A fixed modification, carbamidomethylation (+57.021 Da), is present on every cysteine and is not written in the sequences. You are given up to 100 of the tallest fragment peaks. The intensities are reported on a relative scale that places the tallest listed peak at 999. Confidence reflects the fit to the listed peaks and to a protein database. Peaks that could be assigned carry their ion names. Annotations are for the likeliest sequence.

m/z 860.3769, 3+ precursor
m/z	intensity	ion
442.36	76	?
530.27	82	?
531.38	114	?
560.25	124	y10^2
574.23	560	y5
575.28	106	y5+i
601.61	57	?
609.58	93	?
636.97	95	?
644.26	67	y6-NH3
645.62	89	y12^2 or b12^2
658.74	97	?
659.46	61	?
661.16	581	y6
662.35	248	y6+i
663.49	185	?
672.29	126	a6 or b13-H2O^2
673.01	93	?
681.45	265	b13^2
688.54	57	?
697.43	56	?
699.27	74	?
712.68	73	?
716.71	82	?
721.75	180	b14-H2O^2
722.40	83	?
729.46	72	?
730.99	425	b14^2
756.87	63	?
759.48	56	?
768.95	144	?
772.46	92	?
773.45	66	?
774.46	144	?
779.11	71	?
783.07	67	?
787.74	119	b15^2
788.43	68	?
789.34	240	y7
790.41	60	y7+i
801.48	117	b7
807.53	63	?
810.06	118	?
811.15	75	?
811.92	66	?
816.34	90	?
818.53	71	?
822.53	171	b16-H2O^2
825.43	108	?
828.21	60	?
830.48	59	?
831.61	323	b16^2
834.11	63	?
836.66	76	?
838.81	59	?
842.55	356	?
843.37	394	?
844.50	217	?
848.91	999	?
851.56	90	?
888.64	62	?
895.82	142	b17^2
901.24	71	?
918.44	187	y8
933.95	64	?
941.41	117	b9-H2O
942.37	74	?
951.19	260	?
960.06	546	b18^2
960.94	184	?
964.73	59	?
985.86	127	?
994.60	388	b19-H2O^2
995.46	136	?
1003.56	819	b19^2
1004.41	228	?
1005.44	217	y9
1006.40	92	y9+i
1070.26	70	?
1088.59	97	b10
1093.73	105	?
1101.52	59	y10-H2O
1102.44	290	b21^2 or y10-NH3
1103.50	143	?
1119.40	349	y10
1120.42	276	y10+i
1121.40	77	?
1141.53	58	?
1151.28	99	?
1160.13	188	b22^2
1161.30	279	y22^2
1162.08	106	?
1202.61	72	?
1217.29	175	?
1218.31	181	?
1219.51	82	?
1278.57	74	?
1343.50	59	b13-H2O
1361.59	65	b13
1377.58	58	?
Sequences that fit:
1. EEPTKDTSAEDSAVNSEQSPTDNK: 99%
Modified residues: none
Formula: C102H163N29O49
Explained intensity: 51%
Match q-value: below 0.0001
Stretches of unproven order: P3-T7, S8-E10, D11-A13, P20-D22, N23-K24

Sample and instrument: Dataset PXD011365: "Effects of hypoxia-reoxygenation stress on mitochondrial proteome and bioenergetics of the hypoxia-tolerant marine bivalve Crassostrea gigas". The sample analysed here came from Magallana gigas. Sample conditions: material: gill mitochondria; extract: phosphoprotein-enriched mitochondrial proteins. Proteolytic enzyme: trypsin. Fragment tolerance: 0.5 m/z.